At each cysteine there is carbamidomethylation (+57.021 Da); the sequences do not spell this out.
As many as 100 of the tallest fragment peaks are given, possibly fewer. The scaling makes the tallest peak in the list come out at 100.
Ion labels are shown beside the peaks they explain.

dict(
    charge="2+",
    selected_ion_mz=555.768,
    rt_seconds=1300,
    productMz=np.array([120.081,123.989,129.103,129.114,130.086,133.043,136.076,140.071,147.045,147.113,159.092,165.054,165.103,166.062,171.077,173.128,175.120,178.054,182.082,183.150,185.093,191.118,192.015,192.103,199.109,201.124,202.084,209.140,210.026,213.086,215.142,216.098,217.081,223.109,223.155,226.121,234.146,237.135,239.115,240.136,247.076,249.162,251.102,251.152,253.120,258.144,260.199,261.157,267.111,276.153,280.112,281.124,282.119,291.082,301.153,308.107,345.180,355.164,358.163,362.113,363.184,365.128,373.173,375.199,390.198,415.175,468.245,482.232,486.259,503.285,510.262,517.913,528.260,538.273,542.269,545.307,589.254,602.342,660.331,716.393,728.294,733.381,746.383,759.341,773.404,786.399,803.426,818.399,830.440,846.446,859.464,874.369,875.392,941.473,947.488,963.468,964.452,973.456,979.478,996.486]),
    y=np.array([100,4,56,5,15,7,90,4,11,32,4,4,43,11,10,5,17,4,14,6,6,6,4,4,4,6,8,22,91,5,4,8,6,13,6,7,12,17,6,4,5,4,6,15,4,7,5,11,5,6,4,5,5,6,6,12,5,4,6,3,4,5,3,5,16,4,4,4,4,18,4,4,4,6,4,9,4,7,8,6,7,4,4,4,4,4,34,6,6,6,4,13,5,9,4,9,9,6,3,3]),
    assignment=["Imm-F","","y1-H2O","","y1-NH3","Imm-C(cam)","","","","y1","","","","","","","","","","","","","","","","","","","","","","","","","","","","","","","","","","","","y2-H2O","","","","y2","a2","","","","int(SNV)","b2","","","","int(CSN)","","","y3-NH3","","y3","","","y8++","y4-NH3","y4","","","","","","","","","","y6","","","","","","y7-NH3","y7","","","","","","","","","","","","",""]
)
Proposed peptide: FCSNVLNEK
Conf.: secure
Next best: none in contention
PTMs: only the fixed ones; Molecular formula: C47H75N13O16S; Backbone bonds with an ion: 7 of 8; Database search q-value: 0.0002; Precursor neutral mass: 1109.521 Da; Residues whose order the peaks leave open: N4-V5

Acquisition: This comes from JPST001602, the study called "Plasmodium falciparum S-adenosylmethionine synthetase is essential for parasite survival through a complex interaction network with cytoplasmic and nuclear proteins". Sample conditions: organism: Plasmodium falciparum; strain: NF54; extract: streptavidin pull-down of biotinylated proteins; method: nanoLC-MS/MS Orbitrap Exploris 480 DDA positive mode. The sample was digested using trypsin. These are HCD spectra.